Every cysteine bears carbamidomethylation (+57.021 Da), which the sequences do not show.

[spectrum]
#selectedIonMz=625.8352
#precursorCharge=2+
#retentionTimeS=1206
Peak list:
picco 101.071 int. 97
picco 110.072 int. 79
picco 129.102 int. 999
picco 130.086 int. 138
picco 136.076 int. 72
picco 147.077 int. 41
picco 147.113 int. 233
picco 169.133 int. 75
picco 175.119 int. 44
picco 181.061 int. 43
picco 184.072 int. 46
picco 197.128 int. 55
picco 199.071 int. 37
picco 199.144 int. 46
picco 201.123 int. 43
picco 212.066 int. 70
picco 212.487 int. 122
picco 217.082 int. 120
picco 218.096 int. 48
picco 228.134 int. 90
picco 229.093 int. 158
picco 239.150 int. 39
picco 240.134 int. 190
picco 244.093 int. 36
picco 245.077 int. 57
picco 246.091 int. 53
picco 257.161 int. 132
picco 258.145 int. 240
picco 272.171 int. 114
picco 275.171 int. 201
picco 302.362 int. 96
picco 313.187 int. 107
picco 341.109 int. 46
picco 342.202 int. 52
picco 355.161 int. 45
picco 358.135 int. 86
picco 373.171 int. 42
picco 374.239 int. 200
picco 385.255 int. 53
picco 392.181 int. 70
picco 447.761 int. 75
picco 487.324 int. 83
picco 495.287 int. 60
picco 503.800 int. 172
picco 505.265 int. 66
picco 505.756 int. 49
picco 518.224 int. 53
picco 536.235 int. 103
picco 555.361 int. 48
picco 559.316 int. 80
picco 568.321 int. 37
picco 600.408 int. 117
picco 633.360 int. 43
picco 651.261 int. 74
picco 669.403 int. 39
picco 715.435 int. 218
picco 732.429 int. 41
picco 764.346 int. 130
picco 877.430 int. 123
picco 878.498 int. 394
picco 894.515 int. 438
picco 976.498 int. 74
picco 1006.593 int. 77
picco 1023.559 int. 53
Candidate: DEKYDIIVQK, probability 0.99
Modified residues: none
Elemental formula: C56H91N13O19
Calculated mass: 1249.6554 Da
Mass error: +0.3 ppm
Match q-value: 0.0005
Order not fixed by the main ion series: none
Annotation: 129.102 y1-H2O, 878.498 y7, 258.145 y2-NH3, 147.113 y1, 715.435 y6, 275.171 y2, 374.239 y3, 503.800 y8(2+), 130.086 y1-NH3, 257.161 y2-H2O, 764.346 b6, 877.430 b7, 217.082 a2, 600.408 y5, 536.235 b4, 101.071 Q immonium, 228.134 internal-VQ, 487.324 y4, 559.316 y9-H2O(2+), 1006.593 y8, 976.498 b8, 651.261 b5, 136.076 Y immonium, 392.181 internal-YDI, 505.265 internal-YDII, 495.287 y8-NH3(2+), 245.077 b2, 518.224 b4-H2O, 342.202 internal-DII, 355.161 b3-H2O, 373.171 b3, 568.321 y9(2+)
Likely interfering peptide: NNEPQNGLLPR/2 at m/z 626.33, with 175.119 y1, 229.093 b2, 272.171 y2, 358.135 b3, 385.255 y3, 555.361 y5, 669.403 y6, 894.515 y8, 1023.559 y9

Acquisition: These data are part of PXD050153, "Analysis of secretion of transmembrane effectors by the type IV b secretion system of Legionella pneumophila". Origin (species): Legionella pneumophila. The protease here was trypsin. Which instrument and fragmentation? Q Exactive and HCD.